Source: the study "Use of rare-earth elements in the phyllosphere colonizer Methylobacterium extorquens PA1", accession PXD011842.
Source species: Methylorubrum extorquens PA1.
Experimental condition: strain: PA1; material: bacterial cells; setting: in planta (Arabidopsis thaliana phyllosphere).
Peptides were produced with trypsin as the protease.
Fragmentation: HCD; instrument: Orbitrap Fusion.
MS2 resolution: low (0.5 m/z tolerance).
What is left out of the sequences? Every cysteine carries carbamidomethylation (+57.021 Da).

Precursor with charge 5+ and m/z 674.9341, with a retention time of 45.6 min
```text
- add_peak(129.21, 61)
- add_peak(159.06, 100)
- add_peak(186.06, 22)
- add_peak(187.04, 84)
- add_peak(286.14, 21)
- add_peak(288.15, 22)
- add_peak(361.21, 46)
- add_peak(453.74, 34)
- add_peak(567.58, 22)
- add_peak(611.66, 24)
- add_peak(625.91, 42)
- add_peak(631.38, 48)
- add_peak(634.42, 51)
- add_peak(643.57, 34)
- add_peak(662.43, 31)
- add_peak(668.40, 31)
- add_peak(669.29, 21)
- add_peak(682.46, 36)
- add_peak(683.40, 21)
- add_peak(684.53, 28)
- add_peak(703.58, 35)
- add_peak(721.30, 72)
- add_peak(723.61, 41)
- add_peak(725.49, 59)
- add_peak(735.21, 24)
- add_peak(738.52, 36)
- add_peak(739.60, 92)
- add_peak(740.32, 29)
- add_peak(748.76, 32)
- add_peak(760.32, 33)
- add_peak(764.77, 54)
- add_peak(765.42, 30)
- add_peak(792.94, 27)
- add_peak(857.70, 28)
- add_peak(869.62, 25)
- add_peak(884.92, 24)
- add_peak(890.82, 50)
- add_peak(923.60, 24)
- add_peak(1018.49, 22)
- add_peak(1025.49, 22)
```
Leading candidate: DAETGEVVWKRPVIEGHM[Oxidation]GELN[Deamidated]GKPSTMTGK
Certainty: uncertain
Fragment assignments: imm W at 159.06, b(2) at 187.04, y(7) at 721.30, y(24)+++ at 890.82, y(7)++ at 361.21, b(19)+++ at 703.58, y(9)++ at 453.74, y(19)+++ at 668.40, y(23)+++ at 857.70, y(25)+++ at 923.60, y(2)-H2O at 186.06, a(3) or y(3)-NH3 at 288.15